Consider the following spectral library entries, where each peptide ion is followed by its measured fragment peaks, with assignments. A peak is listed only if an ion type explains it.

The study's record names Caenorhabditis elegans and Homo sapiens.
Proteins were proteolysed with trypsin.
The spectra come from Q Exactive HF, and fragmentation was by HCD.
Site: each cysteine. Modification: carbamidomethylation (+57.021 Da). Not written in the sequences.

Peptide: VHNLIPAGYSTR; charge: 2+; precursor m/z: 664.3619
101.0713: 9.1 (AG-CO internal), 110.0718: 49.5 (immonium H), 112.0875: 3.4 (immonium R-NH3), 129.0662: 6.1 (AG internal), 136.0757: 19.4 (immonium Y), 141.1027: 4.9 (PA-CO internal)
158.0927: 3.8 (y1-NH3), 169.0974: 5.4 (PA internal), 175.1191: 28.6 (y1), 183.1493: 9.4 (IP-CO internal), 200.1391: 4.2 (NL-CO internal), 209.1405: 24.4 (a2)
211.1445: 5.0 (IP internal), 226.1195: 6.4 (PAG internal), 228.1348: 9.2 (NL internal), 237.1349: 80.5 (b2), 252.1095: 10.3 (HN internal), 341.2185: 3.9 (NLI internal)
351.1775: 40.2 (b3), 365.1927: 7.4 (HNL internal), 389.1845: 3.6 (PAGY internal), 436.2688: 5.0 (a4), 464.2624: 26.9 (b4), 549.3522: 3.7 (a5)
577.3474: 6.4 (b5), 614.8265: 6.8 (y11(2+)), 733.3682: 3.3 (y7-H2O), 734.3461: 8.1 (y7-NH3), 751.3753: 100.0 (y7), 864.4648: 17.7 (y8)
977.5460: 17.3 (y9), 1074.5573: 3.6 (y10-NH3), 1091.5840: 51.8 (y10)
Posterior probability: 99%

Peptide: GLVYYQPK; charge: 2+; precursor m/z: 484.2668
70.0659: 37.5 (immonium P), 72.0815: 88.1 (immonium V), 84.0451: 10.6 (immonium Q-NH3), 84.0815: 20.1 (immonium K-NH3), 86.0971: 82.4 (immonium L/I), 101.0715: 27.2 (immonium Q)
101.1079: 5.3 (immonium K), 129.1026: 25.2 (y1-H2O), 130.0868: 14.9 (y1-NH3), 136.0758: 40.3 (immonium Y), 143.1180: 100.0 (a2), 147.1129: 23.6 (y1)
171.1128: 51.2 (b2), 226.1545: 11.8 (y2-H2O), 235.1449: 20.4 (VY-CO internal), 244.1656: 86.5 (y2), 263.1387: 14.0 (VY internal), 270.1812: 7.1 (b3)
292.1282: 10.2 (YQ internal), 299.1374: 6.8 (YY-CO internal), 327.1335: 5.5 (YY internal), 354.2136: 10.5 (y3-H2O), 355.1970: 15.8 (y3-NH3), 372.2254: 6.1 (y3)
426.2031: 4.4 (VYY internal), 455.1915: 6.9 (YYQ internal), 535.2872: 17.9 (y4), 698.3535: 22.4 (y5), 797.4207: 11.8 (y6)
Posterior probability: 99%

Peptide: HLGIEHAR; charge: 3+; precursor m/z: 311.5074
84.0451: 20.6 (immonium E-H2O), 86.0971: 85.3 (immonium L/I), 102.0554: 23.0 (immonium E), 110.0717: 100.0 (immonium H), 112.0872: 4.6 (immonium R-NH3), 158.0930: 5.2 (y1-NH3)
175.1192: 36.0 (y1), 192.1112: 15.3 (y3(2+)), 223.1559: 15.3 (a2), 246.1563: 28.0 (y2), 247.6257: 9.0 (y4-H2O(2+)), 251.1508: 20.5 (b2)
290.1620: 8.6 (b3-H2O), 308.1719: 11.4 (b3), 341.6866: 2.7 (y6(2+)), 383.2148: 21.0 (y3), 393.2599: 7.8 (a4), 421.2548: 6.6 (b4)
494.2450: 6.6 (y4-H2O), 512.2560: 13.6 (y4), 682.3652: 5.6 (y6)
Posterior probability: 99%